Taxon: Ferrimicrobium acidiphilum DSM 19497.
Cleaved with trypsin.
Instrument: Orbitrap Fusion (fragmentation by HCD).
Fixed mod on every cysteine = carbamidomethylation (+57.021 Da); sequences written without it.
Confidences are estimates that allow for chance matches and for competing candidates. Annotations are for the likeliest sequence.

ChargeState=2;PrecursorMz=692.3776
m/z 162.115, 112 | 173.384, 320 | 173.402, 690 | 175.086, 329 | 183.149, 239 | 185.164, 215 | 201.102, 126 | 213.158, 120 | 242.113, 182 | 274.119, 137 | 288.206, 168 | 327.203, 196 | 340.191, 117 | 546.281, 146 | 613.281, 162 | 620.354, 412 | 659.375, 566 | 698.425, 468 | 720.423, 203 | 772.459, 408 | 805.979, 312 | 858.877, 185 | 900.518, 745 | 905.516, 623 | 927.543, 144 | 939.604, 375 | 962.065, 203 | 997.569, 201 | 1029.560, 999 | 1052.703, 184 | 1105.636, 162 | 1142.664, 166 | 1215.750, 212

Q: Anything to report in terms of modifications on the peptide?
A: Yes. The peptide carries the following: deamidation on Q10.

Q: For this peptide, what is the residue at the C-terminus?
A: It is arginine (R).

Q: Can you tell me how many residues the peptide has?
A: Residues: 12.

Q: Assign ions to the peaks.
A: y(2) = 288.206 | y(5) = 659.375 | y(6) = 772.459 | y(7) = 900.518 | y(8) = 1029.560 | y(10)^2 = 620.354 | b(3) = 242.113 | internal PIE = 340.191

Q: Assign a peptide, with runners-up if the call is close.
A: SGPIEQLIEQ[Deamidated]LR
Match confidence: high

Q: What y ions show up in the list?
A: y2, y5, y6, y7, y8 and y10.

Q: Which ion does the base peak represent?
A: m/z 1029.560 is identified as y(8), representing the last 8 residues (EQLIEQLR), charge 1+.

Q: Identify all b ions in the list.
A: b3.